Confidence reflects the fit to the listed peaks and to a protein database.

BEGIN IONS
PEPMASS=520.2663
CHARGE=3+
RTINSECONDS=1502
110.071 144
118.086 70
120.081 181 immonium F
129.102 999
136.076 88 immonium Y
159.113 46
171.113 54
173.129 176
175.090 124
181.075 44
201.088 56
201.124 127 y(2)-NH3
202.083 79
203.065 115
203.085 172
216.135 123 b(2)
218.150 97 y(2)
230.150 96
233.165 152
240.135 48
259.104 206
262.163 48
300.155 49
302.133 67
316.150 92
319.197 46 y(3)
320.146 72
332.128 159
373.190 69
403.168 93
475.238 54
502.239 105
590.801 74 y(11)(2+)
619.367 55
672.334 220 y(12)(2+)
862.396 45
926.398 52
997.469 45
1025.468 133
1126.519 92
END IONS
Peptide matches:
* SKYFSERGDAVTKA (90%)
Source protein: Proteasome activator complex subunit 1 (PSME1, Q06323)
Position in protein: 175-188
Organism: Homo sapiens
Residues the ladder does not order: S1-K2, F4-V11, K13-A14

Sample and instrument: Species listed for the study: Escherichia coli and Homo sapiens. Sample details: strain: A549; material: cells. No protease step here; the peptides were measured undigested. Which instrument and fragmentation? Orbitrap Exploris 480 and HCD.